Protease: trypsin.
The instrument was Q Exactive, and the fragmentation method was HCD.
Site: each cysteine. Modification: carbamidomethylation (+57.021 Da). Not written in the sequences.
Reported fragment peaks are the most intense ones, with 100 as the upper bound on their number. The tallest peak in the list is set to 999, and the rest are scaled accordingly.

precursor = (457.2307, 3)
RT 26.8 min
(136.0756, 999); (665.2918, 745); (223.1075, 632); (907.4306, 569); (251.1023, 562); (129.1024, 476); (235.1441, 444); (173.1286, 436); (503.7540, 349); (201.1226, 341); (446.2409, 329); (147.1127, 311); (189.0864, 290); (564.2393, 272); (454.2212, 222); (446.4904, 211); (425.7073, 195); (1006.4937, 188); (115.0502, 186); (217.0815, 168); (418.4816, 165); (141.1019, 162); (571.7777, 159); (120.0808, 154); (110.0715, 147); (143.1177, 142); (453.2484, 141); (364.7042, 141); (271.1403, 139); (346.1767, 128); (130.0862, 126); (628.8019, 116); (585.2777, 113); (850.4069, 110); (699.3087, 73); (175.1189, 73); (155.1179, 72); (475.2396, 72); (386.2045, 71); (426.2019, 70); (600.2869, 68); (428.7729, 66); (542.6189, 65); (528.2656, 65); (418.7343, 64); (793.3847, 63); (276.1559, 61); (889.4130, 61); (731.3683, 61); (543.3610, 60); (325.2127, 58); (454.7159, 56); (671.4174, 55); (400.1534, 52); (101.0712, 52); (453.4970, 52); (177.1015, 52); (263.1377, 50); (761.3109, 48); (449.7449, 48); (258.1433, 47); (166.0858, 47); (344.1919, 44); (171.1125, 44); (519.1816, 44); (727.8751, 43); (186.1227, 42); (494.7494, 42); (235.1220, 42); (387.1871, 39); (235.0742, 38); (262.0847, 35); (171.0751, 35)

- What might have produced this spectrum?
  #1 LSYVK[+114.0429]TCQEK	near certain

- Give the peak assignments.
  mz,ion
101.07,Q immonium
129.10,y1-H2O
130.09,y1-NH3
136.08,Y immonium
147.11,y1
173.13,a2
201.12,b2
223.11,int(SY-CO)
235.14,int(YV-CO)
251.10,int(SY)
258.14,y2-H2O
262.08,int(TC)
263.14,int(YV)
276.16,y2
344.19,b5-H2O^2
346.18,b3-H2O
386.20,y3-H2O
387.19,y3-NH3
454.22,y6^2
494.75,y7-H2O^2
503.75,y7^2
564.24,y4
585.28,y8^2
628.80,y9^2
665.29,y5
889.41,y6-H2O
907.43,y6
1006.49,y7

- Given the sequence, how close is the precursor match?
  theoretical_mz=457.2309; error=-0.3 ppm.

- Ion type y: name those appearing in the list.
  y1, y2, y4, y5, y6, y7, y8 and y9.

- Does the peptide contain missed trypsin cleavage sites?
  No missed cleavages.